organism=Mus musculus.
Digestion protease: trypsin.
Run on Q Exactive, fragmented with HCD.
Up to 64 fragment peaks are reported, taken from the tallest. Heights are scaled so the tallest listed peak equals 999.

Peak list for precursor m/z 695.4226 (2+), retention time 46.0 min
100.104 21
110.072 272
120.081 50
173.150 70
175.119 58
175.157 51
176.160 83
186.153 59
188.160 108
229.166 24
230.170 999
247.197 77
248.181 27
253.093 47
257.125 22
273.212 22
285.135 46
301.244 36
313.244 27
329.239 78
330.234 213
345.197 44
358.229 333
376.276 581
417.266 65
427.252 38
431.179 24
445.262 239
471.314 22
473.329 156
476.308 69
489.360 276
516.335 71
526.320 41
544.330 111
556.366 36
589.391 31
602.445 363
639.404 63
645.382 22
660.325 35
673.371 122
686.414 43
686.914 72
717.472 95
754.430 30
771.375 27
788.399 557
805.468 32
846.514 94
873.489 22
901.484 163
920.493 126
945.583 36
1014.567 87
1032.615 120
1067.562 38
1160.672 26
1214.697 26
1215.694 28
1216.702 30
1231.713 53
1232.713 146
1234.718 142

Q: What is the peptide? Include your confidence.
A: [TMT6plex]-QSVEDILK[TMT6plex]
Assignment confidence: firm, 99%

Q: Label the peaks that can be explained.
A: 376.276 y1; 489.360 y2; 602.445 y3; 717.472 y4; 846.514 y5; 945.583 y6; 1032.615 y7; 358.229 b1; 445.262 b2; 544.330 b3; 673.371 b4; 788.399 b5; 901.484 b6; 1014.567 b7; 427.252 b2-H2O; 526.320 b3-H2O; 771.375 b5-NH3; 330.234 a1; 417.266 a2; 516.335 a3; 645.382 a4; 873.489 a6; 686.414 p-H2O++; 686.914 p-NH3++; 431.179 internal SVED; 230.170 intact tag
Likely also present: [TMT6plex]-VFITDDFHDM[Oxidation]M[Oxidation]PK[TMT6plex] [z=3] - 473.329 y2; 476.308 b2; 589.391 b3; 805.468 b5; 920.493 b6; 1067.562 b7